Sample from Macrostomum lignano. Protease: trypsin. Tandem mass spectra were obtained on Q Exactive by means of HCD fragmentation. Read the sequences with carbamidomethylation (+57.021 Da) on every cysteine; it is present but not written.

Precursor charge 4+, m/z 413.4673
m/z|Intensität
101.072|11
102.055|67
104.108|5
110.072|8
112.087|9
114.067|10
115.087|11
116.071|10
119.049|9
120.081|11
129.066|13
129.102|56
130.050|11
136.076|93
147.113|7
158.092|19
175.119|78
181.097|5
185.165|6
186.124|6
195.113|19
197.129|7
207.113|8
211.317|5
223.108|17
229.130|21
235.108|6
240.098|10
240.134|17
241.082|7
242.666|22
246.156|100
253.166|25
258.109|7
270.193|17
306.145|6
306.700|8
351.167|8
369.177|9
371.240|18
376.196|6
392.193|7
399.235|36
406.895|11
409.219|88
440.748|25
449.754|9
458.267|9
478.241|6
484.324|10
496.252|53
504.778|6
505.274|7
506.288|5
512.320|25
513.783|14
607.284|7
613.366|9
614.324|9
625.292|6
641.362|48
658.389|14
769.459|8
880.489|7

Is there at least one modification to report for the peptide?
Modifications to report: none.

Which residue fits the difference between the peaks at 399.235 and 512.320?
For a gap of 113.085, the match is leucine or isoleucine (L/I), with residue mass 113.084.

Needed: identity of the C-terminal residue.
It is arginine (R).

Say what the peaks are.
175.12 (y(1) +R), 246.16 (y(2) +A), 409.22 (y(3) +Y), 496.25 (y(4) +S), 625.29 (y(5) +E), 270.19 (b(2) +LR), 399.24 (b(3) +E), 512.32 (b(4) +L), 641.36 (b(5) +E), 769.46 (b(6) +K), 449.75 (b(7)^2 +E), 513.78 (b(8)^2 +Q), 158.09 (y(1)-NH3), 229.13 (y(2)-NH3), 392.19 (y(3)-NH3), 478.24 (y(4)-H2O), 607.28 (y(5)-H2O), 253.17 (b(2)-NH3), 880.49 (b(7)-H2O), 440.75 (b(7)-H2O^2), 504.78 (b(8)-H2O^2), 505.27 (b(8)-NH3^2), 371.24 (a(3)), 484.32 (a(4)), 613.37 (a(5)), 207.11 (internal YA-CO), 235.11 (internal YA), 240.10 (internal EQ-H2O), 258.11 (internal EQ), 101.07 (imm. Q), 102.06 (imm. E), 112.09 (imm. R-NH3), 136.08 (imm. Y)

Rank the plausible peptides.
LRELEKEQESYAR - 99%

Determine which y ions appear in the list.
y1, y2, y3, y4 and y5.